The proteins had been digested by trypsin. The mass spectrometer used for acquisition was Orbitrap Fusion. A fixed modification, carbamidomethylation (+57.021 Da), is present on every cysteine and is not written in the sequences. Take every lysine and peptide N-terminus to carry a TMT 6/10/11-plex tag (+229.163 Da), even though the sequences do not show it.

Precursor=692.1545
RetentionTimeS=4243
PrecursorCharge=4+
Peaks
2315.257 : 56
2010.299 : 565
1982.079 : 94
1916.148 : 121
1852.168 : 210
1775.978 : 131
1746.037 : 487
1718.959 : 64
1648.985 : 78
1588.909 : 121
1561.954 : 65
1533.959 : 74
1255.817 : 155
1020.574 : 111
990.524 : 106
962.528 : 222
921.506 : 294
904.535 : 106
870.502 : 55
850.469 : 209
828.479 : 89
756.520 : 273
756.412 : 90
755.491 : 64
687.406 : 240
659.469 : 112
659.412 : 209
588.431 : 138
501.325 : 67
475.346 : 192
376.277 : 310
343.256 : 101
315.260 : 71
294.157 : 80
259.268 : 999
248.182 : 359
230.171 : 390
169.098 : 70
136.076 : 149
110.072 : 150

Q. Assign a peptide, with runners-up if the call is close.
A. ITGWYAVPDKEGPHPAIVK
Confidence: confident

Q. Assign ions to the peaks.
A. [(376.277, "y1"), (475.346, "y2"), (588.431, "y3"), (659.469, "y4"), (756.520, "y5"), (1533.959, "y10"), (1648.985, "y11"), (1746.037, "y12"), (1916.148, "y14"), (343.256, "b1"), (501.325, "b3"), (687.406, "b4"), (850.469, "b5"), (921.506, "b6"), (1020.574, "b7"), (1718.959, "b11"), (1775.978, "b12"), (315.260, "a1"), (659.412, "a4"), (169.098, "int(PA)"), (756.412, "int(PDKEG)"), (110.072, "imm. H"), (136.076, "imm. Y"), (230.171, "intact tag")]